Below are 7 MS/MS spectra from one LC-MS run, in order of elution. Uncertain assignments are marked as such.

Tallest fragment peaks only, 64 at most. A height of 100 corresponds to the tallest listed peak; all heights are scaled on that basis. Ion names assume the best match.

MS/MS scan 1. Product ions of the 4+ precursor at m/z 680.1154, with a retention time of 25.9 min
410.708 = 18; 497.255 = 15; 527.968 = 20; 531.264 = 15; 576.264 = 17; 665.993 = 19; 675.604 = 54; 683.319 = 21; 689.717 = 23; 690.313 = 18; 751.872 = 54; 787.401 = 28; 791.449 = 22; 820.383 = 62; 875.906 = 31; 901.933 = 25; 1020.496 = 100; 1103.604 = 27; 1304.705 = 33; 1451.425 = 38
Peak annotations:
- 1020.496: y9
- 820.383: y7
- 675.604: parent-18^4+
- 751.872: y14^2+
- 787.401: y15^2+
- 683.319: y6
Putative peptide: QVIRPGNGPKPAPGQTVTVHC(pam)TGFGK
ID confidence: 35%
Also possible: none of these, probability 65%

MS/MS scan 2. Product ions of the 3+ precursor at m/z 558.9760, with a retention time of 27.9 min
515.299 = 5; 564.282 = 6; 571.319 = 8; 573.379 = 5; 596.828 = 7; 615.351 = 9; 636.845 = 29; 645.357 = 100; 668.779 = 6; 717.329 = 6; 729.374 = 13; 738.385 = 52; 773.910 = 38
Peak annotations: -
Putative peptide: unidentified

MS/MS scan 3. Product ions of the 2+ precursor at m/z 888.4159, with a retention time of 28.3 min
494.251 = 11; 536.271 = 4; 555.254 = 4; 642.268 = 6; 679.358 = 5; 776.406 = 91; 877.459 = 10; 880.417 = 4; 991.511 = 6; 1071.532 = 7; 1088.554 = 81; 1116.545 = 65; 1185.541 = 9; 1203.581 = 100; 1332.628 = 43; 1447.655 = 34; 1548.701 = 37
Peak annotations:
- 1203.581: y11
- 776.406: y7
- 1088.554: y10
- 1332.628: y12
- 1548.701: y14
- 1447.655: y13
- 877.459: y8
- 1071.532: y10-17
- 991.511: y9
- 679.358: y6
- 536.271: y10-17^2+
Putative peptide: LNTDES(fo)PNTPGQYGVR
ID confidence: 90%
Molecular formula: C74H114N22O29
Error: +2.8 ppm

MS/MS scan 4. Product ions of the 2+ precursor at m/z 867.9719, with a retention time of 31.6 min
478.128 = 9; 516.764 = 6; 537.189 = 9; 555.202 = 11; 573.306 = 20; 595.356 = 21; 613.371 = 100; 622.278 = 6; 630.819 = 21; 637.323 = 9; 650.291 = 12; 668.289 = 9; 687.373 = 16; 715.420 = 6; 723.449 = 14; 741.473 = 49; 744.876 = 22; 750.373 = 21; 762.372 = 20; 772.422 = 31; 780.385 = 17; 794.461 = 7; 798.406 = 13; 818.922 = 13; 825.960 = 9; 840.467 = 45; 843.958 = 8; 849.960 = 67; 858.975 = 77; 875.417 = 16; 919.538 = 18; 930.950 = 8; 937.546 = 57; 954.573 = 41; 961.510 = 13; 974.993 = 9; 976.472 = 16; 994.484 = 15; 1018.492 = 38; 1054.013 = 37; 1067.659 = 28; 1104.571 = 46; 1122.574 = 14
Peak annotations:
- 613.371: y5
- 858.975: parent-18^2+
- 937.546: y8-17
- 741.473: y6
- 1104.571: b10-18
- 954.573: y8
- 1067.659: y9
- 595.356: y5-18
- 976.472: b9-18
- 994.484: b9
- 1122.574: b10
- 723.449: y6-18
- 555.202: b5
- 668.289: b6
- 537.189: b5-18
Putative peptide: ESAKDIINVKPLIDR with an aluminium ion in place of three protons (+23.958 Da); the site is not settled
ID confidence: 40%
Also possible: none of these, probability 60%

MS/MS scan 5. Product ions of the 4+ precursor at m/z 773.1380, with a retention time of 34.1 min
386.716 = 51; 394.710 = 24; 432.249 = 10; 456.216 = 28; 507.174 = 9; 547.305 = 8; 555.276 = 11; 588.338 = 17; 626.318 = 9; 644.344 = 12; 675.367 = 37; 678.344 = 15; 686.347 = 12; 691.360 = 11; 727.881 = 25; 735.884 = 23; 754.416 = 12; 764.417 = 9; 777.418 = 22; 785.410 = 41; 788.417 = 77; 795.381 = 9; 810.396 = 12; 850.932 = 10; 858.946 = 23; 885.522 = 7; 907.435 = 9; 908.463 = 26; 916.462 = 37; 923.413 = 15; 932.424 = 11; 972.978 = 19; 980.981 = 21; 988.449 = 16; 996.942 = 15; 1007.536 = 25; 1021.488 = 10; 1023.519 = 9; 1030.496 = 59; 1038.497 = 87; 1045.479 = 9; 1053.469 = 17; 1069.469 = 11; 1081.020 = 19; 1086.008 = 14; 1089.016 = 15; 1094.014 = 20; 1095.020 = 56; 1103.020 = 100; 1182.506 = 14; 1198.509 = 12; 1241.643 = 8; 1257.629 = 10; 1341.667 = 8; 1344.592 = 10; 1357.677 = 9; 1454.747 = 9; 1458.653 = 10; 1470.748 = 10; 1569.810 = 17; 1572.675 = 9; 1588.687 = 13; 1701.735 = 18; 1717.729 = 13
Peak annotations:
- 1103.020: b19^2+
- 1038.497: b18^2+
- 386.716: y8^2+
- 785.410: b14^2+
- 675.367: y7
- 916.462: b16^2+
- 1007.536: b9
- 735.884: b13^2+
- 858.946: b15^2+
- 980.981: b17^2+
- 1094.014: b19-18^2+
- 1569.810: b14
- 588.338: y6
- 754.416: y8-18
- 810.396: y15^2+
- 686.347: b12^2+
- 555.276: PSGVDV internal
- 1470.748: b13
- 850.932: y16-18^2+
- 1257.629: b11
- 432.249: y4
- 507.174: FDED internal
- 885.522: y9
Putative peptide: IVFKNNAGYPH(ox)NVVFDEDEIPSGVDVAK
ID confidence: 40%
Also possible: IVFKNNAGYP(ox)HNVVFDEDEIPSGVDVAK, probability 25%; none of these, probability 35%
The peaks do not settle the modification site.

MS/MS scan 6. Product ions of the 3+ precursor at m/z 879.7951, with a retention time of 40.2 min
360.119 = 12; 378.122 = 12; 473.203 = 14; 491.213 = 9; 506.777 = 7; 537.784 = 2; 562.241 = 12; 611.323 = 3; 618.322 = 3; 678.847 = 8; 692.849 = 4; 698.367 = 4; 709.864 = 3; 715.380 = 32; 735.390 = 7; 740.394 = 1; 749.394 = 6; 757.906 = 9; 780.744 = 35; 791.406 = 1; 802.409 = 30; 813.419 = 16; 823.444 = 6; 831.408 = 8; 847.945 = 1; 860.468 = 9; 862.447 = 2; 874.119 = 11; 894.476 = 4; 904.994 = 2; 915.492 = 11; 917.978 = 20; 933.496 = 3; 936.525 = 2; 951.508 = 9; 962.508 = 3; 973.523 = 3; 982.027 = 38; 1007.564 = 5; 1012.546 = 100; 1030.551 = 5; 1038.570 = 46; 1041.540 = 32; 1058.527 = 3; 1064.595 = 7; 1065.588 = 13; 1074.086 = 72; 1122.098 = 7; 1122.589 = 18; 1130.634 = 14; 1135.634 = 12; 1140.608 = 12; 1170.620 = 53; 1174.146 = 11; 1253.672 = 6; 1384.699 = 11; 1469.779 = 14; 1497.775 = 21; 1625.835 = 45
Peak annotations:
- 1012.546: y10
- 1074.086: y19^2+
- 1038.570: y18^2+
- 1625.835: b13
- 982.027: y17^2+
- 715.380: y7
- 802.409: y8
- 1497.775: b12
- 917.978: y16^2+
- 1122.589: y11-18
- 813.419: b13^2+
- 1130.634: y20^2+
- 1469.779: a12
- 473.203: b4-18
- 1140.608: y11
- 360.119: b3-18
- 1384.699: b11
- 915.492: y9
- 874.119: parent-17^3+
- 860.468: y15^2+
- 491.213: b4
- 506.777: y10^2+
- 749.394: b12^2+
- 692.849: b11^2+
- 618.322: y6
- 973.523: y17-17^2+
- 611.323: b10^2+
- 537.784: b9^2+
- 740.394: b12-18^2+
Putative peptide: DFS(fo)LALKDRFYIQPLSPTEAAAR
ID confidence: 40%
Also possible: (fo)-DFSLALKDRFYIQPLSPTEAAAR, probability 25%; none of these, probability 35%
The peaks do not settle the modification site.

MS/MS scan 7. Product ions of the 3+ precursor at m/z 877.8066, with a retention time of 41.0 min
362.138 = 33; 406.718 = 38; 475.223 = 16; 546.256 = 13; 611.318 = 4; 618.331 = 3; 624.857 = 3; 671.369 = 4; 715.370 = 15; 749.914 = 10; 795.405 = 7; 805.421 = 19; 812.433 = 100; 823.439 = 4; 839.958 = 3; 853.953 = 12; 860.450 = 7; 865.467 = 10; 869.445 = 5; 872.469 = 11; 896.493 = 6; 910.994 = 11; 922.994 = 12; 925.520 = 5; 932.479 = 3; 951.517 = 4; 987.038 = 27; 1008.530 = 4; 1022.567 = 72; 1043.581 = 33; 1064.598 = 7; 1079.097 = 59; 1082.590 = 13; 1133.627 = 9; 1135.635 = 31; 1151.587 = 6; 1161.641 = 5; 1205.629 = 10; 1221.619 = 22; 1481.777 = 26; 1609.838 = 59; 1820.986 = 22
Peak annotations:
- 812.433: y8
- 1022.567: y10
- 1609.838: b13
- 1079.097: y19^2+
- 406.718: y8^2+
- 362.138: b3
- 1043.581: y18^2+
- 1135.635: y20^2+
- 987.038: y17^2+
- 1481.777: b12
- 805.421: b13^2+
- 475.223: b4
- 715.370: y7
- 546.256: b5
- 853.953: b14^2+
- 922.994: y16^2+
- 1205.629: b10
- 865.467: y15^2+
- 795.405: y8-17
- 925.520: y9
- 618.331: y6
Putative peptide: (fo)-DFALALKDRFYLQPLPPTEAAAR
ID confidence: 85%
Also possible: none of these, probability 15%
Molecular formula: C122H187N31O34
Error: +4.7 ppm

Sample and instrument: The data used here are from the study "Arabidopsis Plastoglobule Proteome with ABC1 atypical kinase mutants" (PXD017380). The specimen is from Arabidopsis thaliana. Digest: trypsin. Measured on Q Exactive.